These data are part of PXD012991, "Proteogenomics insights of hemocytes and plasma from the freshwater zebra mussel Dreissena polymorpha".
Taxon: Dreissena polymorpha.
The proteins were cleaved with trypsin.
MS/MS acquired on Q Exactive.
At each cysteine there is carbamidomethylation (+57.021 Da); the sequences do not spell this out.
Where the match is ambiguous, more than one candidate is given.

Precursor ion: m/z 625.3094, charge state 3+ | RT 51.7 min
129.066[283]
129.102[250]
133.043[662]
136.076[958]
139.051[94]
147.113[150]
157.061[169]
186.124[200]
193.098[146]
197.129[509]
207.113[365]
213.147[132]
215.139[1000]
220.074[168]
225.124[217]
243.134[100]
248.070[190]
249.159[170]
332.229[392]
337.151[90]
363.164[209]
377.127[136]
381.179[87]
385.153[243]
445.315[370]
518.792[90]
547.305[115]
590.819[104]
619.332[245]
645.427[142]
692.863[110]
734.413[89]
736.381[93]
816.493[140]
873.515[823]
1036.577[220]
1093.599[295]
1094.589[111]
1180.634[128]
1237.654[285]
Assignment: EICSFGSGYGGNSILGKK [0.70] or EICSFGSGYGGNSLLGKK [0.25]
I/L variants: identical fragment masses.
Marked peaks for the leading candidate: {"y1": 147.11, "y3": 332.23, "y4": 445.32, "y6": 645.43, "y8": 816.49, "y9": 873.52, "y10": 1036.58, "y10^2+": 518.79, "y11": 1093.60, "y11^2+": 547.31, "y12": 1180.63, "y12^2+": 590.82, "y13": 1237.65, "y13^2+": 619.33, "y14^2+": 692.86, "y15^2+": 736.38, "b2": 243.13, "y1-H2O": 129.10, "b2-H2O": 225.12, "b3-H2O": 385.15, "a2": 215.14, "GK internal": 186.12, "CS-CO internal": 220.07, "CS internal": 248.07, "imm(C(cam))": 133.04, "imm(Y)": 136.08}